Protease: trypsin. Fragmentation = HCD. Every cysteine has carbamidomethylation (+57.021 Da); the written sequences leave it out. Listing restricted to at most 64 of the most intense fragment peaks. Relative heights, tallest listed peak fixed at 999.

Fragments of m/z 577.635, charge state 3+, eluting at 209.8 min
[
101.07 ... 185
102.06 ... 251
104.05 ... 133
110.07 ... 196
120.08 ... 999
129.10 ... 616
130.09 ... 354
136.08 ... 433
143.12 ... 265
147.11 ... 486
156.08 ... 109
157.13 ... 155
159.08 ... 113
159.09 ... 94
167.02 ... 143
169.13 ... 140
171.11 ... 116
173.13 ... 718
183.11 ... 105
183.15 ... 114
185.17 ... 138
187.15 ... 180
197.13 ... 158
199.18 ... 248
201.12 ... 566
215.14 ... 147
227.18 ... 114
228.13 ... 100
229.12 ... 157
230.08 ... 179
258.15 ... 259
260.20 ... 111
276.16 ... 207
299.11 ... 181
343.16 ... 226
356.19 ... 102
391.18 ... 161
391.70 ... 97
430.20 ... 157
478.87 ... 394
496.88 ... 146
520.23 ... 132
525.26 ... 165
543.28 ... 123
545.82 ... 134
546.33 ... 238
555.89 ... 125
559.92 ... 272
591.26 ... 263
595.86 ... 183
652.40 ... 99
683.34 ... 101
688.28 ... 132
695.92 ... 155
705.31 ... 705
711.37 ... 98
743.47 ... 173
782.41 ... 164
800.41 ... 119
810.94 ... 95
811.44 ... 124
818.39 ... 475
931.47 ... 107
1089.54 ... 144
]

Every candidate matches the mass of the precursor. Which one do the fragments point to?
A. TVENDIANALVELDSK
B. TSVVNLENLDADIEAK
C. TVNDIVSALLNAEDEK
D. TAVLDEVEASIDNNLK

Answer: C

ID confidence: 99%
Peak identities: 102.06: imm. E, 129.10: y1-H2O+, 130.09: y1-NH3+, 147.11: y1+, 159.08: SA internal, 173.13: a2+, 183.11: b2-H2O+, 199.18: LL-CO internal, 201.12: b2+, 227.18: LL internal, 228.13: LN internal, 229.12: DI internal, 230.08: ND internal, 258.15: y2-H2O+, 276.16: y2+, 343.16: NDI internal, 391.18: y3+, 430.20: b4+, 520.23: y4+, 525.26: b5-H2O+, 543.28: b5+, 591.26: y5+, 688.28: y6-NH3+, 705.31: y6+, 711.37: b7-H2O+, 782.41: b8-H2O+, 800.41: b8+, 818.39: y7+, 931.47: y8+, 1089.54: y10+